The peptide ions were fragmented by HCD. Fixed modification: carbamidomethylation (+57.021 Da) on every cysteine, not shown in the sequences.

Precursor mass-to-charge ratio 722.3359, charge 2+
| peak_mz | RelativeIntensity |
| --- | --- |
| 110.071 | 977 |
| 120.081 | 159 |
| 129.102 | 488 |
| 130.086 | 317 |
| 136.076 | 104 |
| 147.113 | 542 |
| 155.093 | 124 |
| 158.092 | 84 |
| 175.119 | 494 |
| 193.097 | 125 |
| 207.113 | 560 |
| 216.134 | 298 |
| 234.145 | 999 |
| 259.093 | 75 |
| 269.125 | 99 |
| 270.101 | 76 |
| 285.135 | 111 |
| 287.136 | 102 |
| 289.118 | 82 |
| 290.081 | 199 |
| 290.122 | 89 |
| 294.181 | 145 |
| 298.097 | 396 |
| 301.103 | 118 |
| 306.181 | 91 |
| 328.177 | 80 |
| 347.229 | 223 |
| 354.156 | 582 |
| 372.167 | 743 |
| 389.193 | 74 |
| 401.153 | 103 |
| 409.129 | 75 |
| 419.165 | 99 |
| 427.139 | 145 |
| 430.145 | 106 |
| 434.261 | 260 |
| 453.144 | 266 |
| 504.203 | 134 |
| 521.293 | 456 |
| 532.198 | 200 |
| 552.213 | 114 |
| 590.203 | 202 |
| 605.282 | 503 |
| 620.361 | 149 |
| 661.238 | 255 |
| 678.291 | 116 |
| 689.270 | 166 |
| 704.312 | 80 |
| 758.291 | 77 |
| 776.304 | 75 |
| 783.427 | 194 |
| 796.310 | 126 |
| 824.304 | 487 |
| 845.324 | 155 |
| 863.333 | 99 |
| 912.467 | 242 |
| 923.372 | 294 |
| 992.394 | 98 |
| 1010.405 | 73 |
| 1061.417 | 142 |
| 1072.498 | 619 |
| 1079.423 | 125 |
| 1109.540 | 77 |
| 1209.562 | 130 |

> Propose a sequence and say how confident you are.
SFHCEYVSSLSK 0.99

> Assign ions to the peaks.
{"110.071": "imm. H", "120.081": "imm. F", "129.102": "y1-H2O", "130.086": "y1-NH3", "136.076": "imm. Y", "147.113": "y1", "207.113": "a2", "216.134": "y2-H2O", "234.145": "y2", "270.101": "int HC-CO", "285.135": "int FH", "290.081": "int CE", "298.097": "int HC", "347.229": "y3", "354.156": "b3-H2O", "372.167": "b3", "409.129": "int HCE-H2O", "427.139": "int HCE", "434.261": "y4", "453.144": "int CEY", "504.203": "a4", "521.293": "y5", "532.198": "b4", "552.213": "int CEYV", "590.203": "int HCEY", "605.282": "y10++", "620.361": "y6", "661.238": "b5", "783.427": "y7", "796.310": "a6", "824.304": "b6", "912.467": "y8", "923.372": "b7", "992.394": "b8-H2O", "1010.405": "b8", "1072.498": "y9", "1079.423": "b9-H2O", "1209.562": "y10"}

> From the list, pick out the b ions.
b3, b4, b5, b6, b7 and b8.

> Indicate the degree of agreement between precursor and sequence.
The theoretical value, m/z 722.3323, yields a relative error of +5.0 ppm.

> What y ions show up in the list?
y1, y2, y3, y4, y5, y6, y7, y8, y9 and y10.

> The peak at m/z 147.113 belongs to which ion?
The peak at m/z 147.113 is assigned to y1, which represents the last residue (K), charge 1+.